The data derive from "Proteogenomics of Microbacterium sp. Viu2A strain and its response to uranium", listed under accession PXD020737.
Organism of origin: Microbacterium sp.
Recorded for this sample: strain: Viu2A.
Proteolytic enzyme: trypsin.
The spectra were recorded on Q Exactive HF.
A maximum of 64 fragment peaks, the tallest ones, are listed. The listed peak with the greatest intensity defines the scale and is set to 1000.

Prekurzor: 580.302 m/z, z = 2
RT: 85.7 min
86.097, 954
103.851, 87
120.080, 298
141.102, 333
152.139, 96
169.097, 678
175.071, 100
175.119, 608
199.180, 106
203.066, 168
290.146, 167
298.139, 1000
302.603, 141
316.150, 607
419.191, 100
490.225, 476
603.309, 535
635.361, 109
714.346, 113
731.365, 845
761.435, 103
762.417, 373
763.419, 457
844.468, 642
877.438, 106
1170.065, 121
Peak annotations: 86.097 -> imm(L/I) | 175.071 -> a2 | 175.119 -> y1 | 203.066 -> b2 | 290.146 -> y2 | 298.139 -> b3-H2O | 316.150 -> b3 | 419.191 -> y3 | 490.225 -> y4 | 603.309 -> y5 | 714.346 -> y6-NH3 | 731.365 -> y6
Candidate: DSLLQLAEDR, probability 0.99
Theoretical neutral mass: 1158.5881 Da
Intensity explained: 61%
Cleavages seen: 8 of 9
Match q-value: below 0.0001